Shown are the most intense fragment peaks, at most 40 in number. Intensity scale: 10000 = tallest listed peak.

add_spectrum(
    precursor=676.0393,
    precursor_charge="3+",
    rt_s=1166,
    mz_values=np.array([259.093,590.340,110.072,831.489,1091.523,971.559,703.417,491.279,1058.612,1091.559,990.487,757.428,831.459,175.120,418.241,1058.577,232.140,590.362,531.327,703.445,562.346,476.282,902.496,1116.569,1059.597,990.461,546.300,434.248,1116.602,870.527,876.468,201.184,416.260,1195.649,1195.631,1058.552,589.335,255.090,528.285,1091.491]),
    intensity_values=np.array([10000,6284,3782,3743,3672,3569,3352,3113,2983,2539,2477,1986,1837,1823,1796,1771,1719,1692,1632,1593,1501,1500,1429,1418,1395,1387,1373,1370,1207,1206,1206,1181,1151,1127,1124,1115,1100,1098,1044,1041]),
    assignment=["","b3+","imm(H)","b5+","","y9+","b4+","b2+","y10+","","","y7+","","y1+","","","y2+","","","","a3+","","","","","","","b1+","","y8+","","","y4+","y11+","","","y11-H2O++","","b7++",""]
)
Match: (+304.21)-EGVIQHSTINNLAIGR (prob. 0.99)
PTMs: an iTRAQ 8-plex tag on the N-terminus | Theoretical neutral mass: 2025.1274 Da | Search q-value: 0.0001 | Residues the ladder does not order: N10-L12, A13-I14

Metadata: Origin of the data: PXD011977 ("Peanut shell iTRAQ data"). Material from Arachis hypogaea was analysed. Sample details: run type: fraction series; material: shell; extract: high-pH reversed-phase peptide fraction; itraq channels: mixed treatment conditions. Proteins were proteolysed with trypsin. Instrument: TripleTOF 5600.